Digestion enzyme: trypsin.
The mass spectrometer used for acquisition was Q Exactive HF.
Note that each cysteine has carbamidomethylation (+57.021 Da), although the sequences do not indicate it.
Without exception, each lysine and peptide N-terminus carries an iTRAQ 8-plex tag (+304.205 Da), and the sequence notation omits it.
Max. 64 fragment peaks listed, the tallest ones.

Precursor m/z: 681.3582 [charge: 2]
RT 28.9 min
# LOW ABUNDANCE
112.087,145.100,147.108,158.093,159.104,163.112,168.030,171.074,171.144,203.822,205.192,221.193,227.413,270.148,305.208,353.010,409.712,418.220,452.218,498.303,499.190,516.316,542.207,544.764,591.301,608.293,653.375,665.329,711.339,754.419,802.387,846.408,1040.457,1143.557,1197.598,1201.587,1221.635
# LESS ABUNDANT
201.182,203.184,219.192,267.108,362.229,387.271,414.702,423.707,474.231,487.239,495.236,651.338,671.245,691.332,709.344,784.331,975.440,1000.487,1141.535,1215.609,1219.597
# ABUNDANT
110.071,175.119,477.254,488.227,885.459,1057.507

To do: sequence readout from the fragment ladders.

With a charge of 2+, the precursor at m/z 681.3582 amounts to 1360.702 Da as a neutral molecule.

y series, C-terminal residue first, counted from water plus a proton (19.018):
y1 175.119: +156.101 = R
y3 387.271: +212.152 = a gap consistent with L/I + V
y4 516.316: +129.045 = E
y5 653.375: +137.059 = H
y6 754.419: +101.044 = T
y7 885.459: +131.040 = M
y8 1000.487: +115.028 = D
Gap between the last y ion and the whole peptide (MH+): 361.22 = G with the terminal +304.21

b-ion series, N-terminus onward, starting at 1.007 (a proton):
b1 362.229: +361.222 = G with the terminal +304.21
b2 477.254: +115.025 = D
b3 608.293: +131.039 = M
b4 709.344: +101.051 = T
b5 846.408: +137.064 = H
b6 975.440: +129.032 = E
From the last b ion to the whole peptide (MH+, less water): 368.26 = a stretch of undetermined residues

From these steps alone: GDMTHE(212.152 Da)R.

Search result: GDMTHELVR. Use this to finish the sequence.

LV accounts for the 212.152 gap (calc. 212.152).
Total: 1360.708 Da calculated, 1360.702 Da from the precursor.

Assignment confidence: near certain
Identified fragments:
m/z 175.119: y1
m/z 387.271: y3
m/z 516.316: y4
m/z 653.375: y5
m/z 754.419: y6
m/z 885.459: y7
m/z 1000.487: y8
m/z 362.229: b1
m/z 477.254: b2
m/z 608.293: b3
m/z 709.344: b4
m/z 846.408: b5
m/z 423.707: b5++
m/z 975.440: b6
m/z 488.227: b6++
m/z 544.764: b7++
m/z 158.093: y1-NH3
m/z 498.303: y4-H2O
m/z 691.332: b4-H2O
m/z 414.702: b5-H2O++
m/z 267.108: internal-HE
m/z 110.071: Imm-H
m/z 112.087: Imm-R-NH3